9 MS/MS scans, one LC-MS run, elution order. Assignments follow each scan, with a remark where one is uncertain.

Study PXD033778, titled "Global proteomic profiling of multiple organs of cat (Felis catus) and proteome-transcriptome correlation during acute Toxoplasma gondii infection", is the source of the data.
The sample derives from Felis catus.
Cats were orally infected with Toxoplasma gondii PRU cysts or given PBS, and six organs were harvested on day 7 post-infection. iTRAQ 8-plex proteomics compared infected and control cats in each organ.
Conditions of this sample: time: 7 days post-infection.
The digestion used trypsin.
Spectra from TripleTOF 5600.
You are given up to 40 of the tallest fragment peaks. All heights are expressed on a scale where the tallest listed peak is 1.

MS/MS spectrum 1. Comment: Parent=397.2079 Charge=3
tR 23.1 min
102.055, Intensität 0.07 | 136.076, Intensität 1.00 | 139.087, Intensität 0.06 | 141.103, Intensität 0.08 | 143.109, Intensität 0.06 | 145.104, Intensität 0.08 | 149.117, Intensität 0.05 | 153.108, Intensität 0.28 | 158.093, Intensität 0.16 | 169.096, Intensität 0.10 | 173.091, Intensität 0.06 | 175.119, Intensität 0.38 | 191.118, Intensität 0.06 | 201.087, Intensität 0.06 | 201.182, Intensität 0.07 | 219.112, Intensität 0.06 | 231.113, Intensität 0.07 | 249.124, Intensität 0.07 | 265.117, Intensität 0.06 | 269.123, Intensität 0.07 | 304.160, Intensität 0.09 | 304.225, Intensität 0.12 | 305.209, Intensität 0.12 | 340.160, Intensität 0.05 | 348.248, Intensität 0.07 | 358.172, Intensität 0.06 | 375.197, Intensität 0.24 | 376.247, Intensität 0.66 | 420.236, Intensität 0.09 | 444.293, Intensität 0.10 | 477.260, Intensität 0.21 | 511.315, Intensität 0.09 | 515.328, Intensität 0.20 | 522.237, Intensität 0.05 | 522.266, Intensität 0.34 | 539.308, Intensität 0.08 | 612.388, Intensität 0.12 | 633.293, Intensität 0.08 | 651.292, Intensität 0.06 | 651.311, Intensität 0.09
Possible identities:
1) [iTRAQ8plex]-AYEFAER - very high
PTMs: an iTRAQ 8-plex tag on the N-terminus
Precursor mass error: -5.3 ppm
Backbone bonds with an ion: 6 of 6
Neutral mass: 1188.602 Da
Interpreted peaks: 175.119 is y1, 304.160 is y2, 375.197 is y3, 522.266 is y4, 651.311 is y5, 376.247 is b1, 539.308 is b2, 158.093 is y1-NH3, 358.172 is y3-NH3, 633.293 is y5-H2O, 348.248 is a1, 511.315 is a2, 173.091 is internal-AE-CO, 191.118 is internal-FA-CO, 201.087 is internal-AE, 219.112 is internal-FA, 102.055 is imm(E), 136.076 is imm(Y), 305.209 is whole tag

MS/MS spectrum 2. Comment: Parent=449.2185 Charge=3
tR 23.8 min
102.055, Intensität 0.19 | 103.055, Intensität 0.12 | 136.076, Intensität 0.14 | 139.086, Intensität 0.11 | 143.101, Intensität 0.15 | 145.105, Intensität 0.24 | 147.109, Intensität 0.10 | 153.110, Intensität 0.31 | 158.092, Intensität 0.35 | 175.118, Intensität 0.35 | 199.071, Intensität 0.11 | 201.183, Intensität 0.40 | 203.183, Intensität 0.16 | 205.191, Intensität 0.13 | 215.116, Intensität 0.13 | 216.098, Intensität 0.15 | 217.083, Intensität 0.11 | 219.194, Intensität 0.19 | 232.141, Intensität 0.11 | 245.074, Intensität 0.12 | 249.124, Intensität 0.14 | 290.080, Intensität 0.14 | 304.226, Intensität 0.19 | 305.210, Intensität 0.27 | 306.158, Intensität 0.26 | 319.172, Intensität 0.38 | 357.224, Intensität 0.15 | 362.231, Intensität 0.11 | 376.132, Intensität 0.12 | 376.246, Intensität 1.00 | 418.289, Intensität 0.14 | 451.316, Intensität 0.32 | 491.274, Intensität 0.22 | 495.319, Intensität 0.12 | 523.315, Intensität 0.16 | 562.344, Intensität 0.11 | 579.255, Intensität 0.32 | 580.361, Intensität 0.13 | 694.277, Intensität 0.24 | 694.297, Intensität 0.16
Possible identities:
1) [iTRAQ8plex]-AFEDEMSGR - high
PTMs: an iTRAQ 8-plex tag on the N-terminus
Precursor mass error: +3.7 ppm
Backbone bonds with an ion: 7 of 8
Neutral mass: 1344.634 Da
Interpreted peaks: 175.118 is y1, 232.141 is y2, 319.172 is y3, 579.255 is y5, 694.277 is y6, 376.246 is b1, 523.315 is b2, 158.092 is y1-NH3, 215.116 is y2-NH3, 495.319 is a2, 102.055 is imm(E), 305.210 is whole tag

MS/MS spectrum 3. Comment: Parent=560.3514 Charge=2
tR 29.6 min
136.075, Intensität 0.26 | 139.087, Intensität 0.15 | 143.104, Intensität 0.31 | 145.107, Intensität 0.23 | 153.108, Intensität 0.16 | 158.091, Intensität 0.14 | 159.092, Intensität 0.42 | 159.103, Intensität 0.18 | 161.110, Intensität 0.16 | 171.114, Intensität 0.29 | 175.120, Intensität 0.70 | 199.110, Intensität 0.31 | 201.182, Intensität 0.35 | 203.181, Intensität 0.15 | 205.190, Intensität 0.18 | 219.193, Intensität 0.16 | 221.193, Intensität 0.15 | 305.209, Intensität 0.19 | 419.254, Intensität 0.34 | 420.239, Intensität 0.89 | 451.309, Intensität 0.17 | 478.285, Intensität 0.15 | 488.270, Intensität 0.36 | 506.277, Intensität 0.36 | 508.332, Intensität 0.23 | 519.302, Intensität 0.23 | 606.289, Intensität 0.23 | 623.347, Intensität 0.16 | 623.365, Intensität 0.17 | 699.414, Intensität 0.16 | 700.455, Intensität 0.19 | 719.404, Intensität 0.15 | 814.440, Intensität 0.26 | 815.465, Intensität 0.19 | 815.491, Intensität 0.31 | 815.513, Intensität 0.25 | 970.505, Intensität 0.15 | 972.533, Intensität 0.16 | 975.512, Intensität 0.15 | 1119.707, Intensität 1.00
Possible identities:
1) [iTRAQ8plex]-DVVTLIR - low
2) [iTRAQ8plex]-DVLLSLR - very low
Different peptides fit this precursor.
Neutral mass: 1118.688 Da
Interpreted peaks for the leading candidate: 175.120 is y1, 420.239 is b1, 519.302 is b2, 158.091 is y1-NH3, 1119.707 is parent

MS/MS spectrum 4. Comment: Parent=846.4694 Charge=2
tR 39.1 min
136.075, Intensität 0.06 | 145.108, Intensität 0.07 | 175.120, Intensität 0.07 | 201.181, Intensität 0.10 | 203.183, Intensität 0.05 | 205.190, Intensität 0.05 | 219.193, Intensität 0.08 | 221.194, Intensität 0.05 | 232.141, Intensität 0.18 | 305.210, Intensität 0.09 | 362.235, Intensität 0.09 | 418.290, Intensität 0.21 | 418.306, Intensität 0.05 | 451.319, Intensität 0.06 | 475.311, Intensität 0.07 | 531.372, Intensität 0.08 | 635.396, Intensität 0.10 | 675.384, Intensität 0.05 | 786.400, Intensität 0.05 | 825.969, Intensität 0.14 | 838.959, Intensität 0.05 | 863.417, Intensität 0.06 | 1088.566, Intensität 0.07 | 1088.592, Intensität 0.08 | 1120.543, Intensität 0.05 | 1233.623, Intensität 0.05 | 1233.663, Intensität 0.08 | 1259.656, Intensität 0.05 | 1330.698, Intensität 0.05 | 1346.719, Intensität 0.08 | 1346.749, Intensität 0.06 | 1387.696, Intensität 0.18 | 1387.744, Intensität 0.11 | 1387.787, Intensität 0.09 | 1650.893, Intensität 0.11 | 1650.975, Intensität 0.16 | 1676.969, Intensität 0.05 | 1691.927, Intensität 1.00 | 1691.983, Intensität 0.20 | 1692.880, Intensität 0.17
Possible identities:
1) [iTRAQ8plex]-GLEWNIGAISTAR - high
PTMs: an iTRAQ 8-plex tag on the N-terminus
Precursor mass error: -3.9 ppm
Backbone bonds with an ion: 5 of 12
Neutral mass: 1690.924 Da
Interpreted peaks: 175.120 is y1, 675.384 is y7, 1088.592 is y10, 1330.698 is y12, 362.235 is b1, 475.311 is b2

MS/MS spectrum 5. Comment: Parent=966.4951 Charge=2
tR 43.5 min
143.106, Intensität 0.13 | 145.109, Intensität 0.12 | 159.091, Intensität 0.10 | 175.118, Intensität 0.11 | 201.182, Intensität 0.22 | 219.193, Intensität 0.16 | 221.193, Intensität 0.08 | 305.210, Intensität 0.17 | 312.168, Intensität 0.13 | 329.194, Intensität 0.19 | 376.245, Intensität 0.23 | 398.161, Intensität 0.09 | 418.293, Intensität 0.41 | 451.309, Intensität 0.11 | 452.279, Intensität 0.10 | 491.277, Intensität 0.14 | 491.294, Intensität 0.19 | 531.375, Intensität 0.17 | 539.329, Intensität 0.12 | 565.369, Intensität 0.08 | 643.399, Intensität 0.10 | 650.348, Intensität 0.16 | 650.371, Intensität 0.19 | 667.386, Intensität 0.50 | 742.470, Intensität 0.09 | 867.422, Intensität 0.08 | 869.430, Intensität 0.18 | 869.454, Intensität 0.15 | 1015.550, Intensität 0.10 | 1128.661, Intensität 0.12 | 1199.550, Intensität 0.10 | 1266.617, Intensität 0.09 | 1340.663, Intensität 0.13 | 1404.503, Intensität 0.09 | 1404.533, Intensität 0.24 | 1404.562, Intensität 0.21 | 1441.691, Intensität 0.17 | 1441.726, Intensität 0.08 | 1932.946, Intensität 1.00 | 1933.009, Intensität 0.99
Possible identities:
1) [iTRAQ8plex]-WTGWLDSDQPLPGR - very high
PTMs: an iTRAQ 8-plex tag on the N-terminus
Precursor mass error: -4.5 ppm
Backbone bonds with an ion: 7 of 13
Neutral mass: 1930.976 Da
Interpreted peaks: 175.118 is y1, 329.194 is y3, 539.329 is y5, 667.386 is y6, 869.454 is y8, 1340.663 is y12, 1441.691 is y13, 491.294 is b1, 312.168 is y3-NH3, 650.371 is y6-NH3, 1266.617 is y11-NH3, 159.091 is imm(W)

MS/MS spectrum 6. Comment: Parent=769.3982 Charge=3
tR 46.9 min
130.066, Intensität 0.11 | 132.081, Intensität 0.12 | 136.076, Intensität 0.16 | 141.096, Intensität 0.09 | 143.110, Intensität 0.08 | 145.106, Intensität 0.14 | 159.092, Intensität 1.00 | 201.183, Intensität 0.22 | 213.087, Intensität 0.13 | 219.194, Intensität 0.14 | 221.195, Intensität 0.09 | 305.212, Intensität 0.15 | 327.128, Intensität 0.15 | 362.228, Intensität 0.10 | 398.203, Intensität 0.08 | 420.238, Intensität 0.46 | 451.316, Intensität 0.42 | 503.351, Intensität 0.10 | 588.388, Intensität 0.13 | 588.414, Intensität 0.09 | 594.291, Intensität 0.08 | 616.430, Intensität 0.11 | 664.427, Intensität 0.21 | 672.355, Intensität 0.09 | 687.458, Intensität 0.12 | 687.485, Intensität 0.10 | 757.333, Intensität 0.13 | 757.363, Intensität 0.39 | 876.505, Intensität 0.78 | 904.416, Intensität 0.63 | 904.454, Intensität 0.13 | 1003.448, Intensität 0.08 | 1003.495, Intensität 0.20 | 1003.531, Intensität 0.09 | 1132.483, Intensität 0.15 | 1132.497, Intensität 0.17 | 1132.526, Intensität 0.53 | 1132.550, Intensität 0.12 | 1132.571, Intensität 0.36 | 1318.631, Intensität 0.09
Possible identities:
1) [iTRAQ8plex]-GLLVWNQIQEESEETAR - low
2) [iTRAQ8plex]-GLGSGSGSVAPGQGRAGAM[Oxidation]GRR - very low
Different peptides fit this precursor.
Neutral mass: 2305.173 Da
Interpreted peaks for the leading candidate: 362.228 is b1, 687.458 is b4, 159.092 is imm(W), 305.212 is whole tag

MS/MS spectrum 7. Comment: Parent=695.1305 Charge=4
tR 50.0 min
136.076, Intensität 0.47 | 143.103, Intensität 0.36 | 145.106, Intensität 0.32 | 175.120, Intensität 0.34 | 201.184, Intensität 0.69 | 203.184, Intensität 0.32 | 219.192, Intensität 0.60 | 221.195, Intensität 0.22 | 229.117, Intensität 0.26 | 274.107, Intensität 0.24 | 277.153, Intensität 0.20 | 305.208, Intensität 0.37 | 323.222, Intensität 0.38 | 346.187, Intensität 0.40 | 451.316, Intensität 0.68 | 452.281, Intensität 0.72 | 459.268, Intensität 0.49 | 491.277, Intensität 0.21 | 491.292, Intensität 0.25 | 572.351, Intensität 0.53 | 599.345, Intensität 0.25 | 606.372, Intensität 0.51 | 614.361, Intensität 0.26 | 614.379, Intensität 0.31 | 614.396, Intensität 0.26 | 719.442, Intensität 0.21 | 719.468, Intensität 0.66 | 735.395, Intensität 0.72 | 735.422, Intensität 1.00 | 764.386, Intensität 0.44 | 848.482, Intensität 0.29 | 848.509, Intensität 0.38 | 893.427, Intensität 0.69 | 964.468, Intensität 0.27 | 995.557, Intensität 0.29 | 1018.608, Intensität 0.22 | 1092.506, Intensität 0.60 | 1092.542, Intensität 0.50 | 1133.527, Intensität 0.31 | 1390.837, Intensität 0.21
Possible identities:
1) [iTRAQ8plex]-TTVLLADINDFNTVNEVYK[iTRAQ8plex] - high
PTMs: an iTRAQ 8-plex tag on the N-terminus and an iTRAQ 8-plex tag on K19
Precursor mass error: -6.5 ppm
Backbone bonds with an ion: 5 of 18
Neutral mass: 2776.493 Da
Interpreted peaks: 451.316 is y1, 614.379 is y2, 606.372 is b3, 719.468 is b4, 1018.608 is b7, 136.076 is imm(Y)

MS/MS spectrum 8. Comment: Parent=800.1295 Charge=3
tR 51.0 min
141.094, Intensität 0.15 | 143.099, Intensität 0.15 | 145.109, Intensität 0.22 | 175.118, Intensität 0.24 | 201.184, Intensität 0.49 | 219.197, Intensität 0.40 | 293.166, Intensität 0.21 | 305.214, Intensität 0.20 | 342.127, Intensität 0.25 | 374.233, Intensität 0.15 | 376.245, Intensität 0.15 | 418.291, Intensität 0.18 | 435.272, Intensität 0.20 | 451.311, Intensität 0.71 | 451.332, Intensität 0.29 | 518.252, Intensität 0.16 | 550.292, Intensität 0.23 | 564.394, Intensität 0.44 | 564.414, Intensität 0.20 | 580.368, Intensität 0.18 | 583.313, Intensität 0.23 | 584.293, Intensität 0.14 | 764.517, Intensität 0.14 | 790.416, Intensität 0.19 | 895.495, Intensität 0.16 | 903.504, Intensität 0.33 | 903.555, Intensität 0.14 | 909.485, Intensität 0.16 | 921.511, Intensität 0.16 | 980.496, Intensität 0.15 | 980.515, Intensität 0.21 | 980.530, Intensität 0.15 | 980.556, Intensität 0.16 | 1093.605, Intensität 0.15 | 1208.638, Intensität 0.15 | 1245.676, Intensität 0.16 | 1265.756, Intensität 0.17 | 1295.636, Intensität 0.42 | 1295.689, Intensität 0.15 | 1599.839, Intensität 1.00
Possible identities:
1) [iTRAQ8plex]-YDPGALVIPFSGALELK[iTRAQ8plex] - high
PTMs: an iTRAQ 8-plex tag on the N-terminus and an iTRAQ 8-plex tag on K17
Precursor mass error: -4.3 ppm
Backbone bonds with an ion: 5 of 16
Neutral mass: 2397.367 Da
Interpreted peaks: 451.311 is y1, 564.394 is y2, 1265.756 is y9, 583.313 is b2, 921.511 is b6, 790.416 is b5-H2O, 903.504 is b6-H2O, 305.214 is whole tag

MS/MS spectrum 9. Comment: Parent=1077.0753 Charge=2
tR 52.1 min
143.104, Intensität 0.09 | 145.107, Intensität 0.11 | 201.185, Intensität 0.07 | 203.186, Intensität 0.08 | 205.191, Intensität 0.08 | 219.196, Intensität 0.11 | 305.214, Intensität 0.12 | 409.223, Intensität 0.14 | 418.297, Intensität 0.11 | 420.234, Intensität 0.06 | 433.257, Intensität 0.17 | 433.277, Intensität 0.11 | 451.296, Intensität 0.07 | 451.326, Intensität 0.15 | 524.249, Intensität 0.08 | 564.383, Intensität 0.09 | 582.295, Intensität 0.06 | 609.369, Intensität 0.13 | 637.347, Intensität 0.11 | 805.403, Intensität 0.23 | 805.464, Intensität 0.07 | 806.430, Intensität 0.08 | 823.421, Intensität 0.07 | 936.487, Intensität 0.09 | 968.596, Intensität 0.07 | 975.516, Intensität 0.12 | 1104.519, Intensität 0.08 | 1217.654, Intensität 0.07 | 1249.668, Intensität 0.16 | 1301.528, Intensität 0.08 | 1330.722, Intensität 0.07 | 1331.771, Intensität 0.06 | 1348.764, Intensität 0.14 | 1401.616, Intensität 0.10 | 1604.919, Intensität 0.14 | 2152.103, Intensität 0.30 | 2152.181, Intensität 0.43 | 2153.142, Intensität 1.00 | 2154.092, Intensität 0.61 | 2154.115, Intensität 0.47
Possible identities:
1) [iTRAQ8plex]-QGFGELLEAVPLADSFR - very high
PTMs: an iTRAQ 8-plex tag on the N-terminus
Precursor mass error: -5.1 ppm
Backbone bonds with an ion: 8 of 16
Neutral mass: 2152.136 Da
Interpreted peaks: 409.223 is y3, 524.249 is y4, 975.516 is y9, 1217.654 is y11, 1330.722 is y12, 433.277 is b1, 823.421 is b5, 1249.668 is b9, 1348.764 is b10, 805.403 is b5-H2O, 609.369 is a3, 305.214 is whole tag